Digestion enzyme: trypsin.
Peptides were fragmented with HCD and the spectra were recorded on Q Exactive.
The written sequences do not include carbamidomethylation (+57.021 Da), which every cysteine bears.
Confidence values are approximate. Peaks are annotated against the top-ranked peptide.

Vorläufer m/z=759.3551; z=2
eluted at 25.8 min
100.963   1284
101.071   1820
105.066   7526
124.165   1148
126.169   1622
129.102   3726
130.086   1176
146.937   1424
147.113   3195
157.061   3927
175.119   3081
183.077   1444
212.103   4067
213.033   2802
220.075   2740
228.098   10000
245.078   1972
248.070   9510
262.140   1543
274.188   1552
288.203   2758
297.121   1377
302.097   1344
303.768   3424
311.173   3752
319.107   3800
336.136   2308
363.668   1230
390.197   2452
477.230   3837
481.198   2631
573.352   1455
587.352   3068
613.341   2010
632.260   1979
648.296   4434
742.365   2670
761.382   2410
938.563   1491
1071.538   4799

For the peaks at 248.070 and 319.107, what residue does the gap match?
The gap equals 71.037 and corresponds to alanine (A), which has a residue mass of 71.037.

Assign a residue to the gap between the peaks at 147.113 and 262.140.
The residue mass of aspartate (D) is 115.027, which matches the gap of 115.027.

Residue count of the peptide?
It contains 15 residues.

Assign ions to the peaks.
y1 +K	147.113
y2 +D	262.140
y4 +GA	390.197
y5 +S	477.230
y7 +GN	648.296
y8 +L	761.382
y11 +PNV	1071.538
b2 +SC	248.070
b3 +A	319.107
y1-H2O	129.102
y1-NH3	130.086
a2	220.075
int. PNV	311.173
Imm-Q	101.071

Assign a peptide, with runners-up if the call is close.
SCAQPNVLGNSGADK
How sure: confident

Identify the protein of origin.
GEO08105p1 (Dmel\CG30197, Q8MKJ5), residues 59 to 73.

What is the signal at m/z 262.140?
The peak at m/z 262.140 belongs to y2, i.e. the last 2 residues (DK), charge 1+.

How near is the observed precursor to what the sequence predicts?
From the calculated m/z, 759.3543, an error of +1.1 ppm follows.

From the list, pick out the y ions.
y1, y2, y4, y5, y7, y8 and y11.